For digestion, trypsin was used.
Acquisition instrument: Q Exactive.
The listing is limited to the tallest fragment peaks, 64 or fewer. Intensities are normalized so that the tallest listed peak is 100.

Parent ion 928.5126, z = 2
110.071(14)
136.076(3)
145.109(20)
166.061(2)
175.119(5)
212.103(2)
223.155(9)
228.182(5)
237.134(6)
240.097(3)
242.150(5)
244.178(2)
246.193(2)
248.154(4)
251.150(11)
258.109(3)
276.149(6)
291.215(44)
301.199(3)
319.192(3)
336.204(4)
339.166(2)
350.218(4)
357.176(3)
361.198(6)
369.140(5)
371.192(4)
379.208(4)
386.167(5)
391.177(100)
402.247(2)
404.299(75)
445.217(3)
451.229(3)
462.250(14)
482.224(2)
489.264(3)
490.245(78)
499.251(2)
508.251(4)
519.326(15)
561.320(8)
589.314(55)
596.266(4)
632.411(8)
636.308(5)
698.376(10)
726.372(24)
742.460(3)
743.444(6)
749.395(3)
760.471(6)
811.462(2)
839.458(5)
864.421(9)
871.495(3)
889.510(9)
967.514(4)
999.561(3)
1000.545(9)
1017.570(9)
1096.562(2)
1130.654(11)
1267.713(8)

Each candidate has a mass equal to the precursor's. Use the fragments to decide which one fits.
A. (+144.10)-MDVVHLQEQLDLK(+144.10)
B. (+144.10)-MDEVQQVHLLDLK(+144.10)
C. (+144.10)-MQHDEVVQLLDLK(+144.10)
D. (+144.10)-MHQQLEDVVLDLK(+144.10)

Option A.

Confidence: confident
Fragment matches: 291.215 = y1, 404.299 = y2, 519.326 = y3, 632.411 = y4, 760.471 = y5, 889.510 = y6, 1017.570 = y7, 1130.654 = y8, 1267.713 = y9, 276.149 = b1, 391.177 = b2, 490.245 = b3, 589.314 = b4, 726.372 = b5, 839.458 = b6, 967.514 = b7, 1096.562 = b8, 742.460 = y5-H2O, 743.444 = y5-NH3, 871.495 = y6-H2O, 999.561 = y7-H2O, 1000.545 = y7-NH3, 248.154 = a1, 462.250 = a3, 561.320 = a4, 698.376 = a5, 811.462 = a6, 223.155 = int. HL-CO, 237.134 = int. VH, 240.097 = int. QE-H2O, 242.150 = int. LQ, 251.150 = int. HL, 258.109 = int. QE, 336.204 = int. VVH, 350.218 = int. VHL, 357.176 = int. QLD, 371.192 = int. LQE, 379.208 = int. HLQ, 386.167 = int. QEQ, 451.229 = int. DVVH, 499.251 = int. LQEQ, 508.251 = int. HLQE, 110.071 = imm(H), 145.109 = tag ion